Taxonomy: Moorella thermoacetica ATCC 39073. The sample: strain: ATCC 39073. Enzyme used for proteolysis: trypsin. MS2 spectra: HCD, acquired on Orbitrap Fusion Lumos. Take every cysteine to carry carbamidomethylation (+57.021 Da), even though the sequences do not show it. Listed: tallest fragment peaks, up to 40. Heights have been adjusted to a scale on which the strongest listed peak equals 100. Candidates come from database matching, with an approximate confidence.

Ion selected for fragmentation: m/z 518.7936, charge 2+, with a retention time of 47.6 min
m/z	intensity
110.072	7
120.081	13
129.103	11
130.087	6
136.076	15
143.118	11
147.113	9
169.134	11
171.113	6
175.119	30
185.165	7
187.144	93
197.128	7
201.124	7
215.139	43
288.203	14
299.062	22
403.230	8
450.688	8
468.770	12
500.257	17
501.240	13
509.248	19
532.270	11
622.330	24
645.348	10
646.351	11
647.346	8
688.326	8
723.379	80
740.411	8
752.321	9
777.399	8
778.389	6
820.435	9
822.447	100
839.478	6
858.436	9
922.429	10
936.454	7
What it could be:
  TLVTLNGYR, probability 0.50
  TLVTINGYR, probability 0.50
The sequence fits with Ile and with Leu.
Precursor neutral mass: 1035.573 Da
What each peak is (top candidate): Imm-Y 136.076 | y1 175.119 | a2 187.144 | b2-H2O 197.128 | internal-VT 201.124 | b2 215.139 | y4 509.248 | y5 622.330 | y6 723.379 | y7 822.447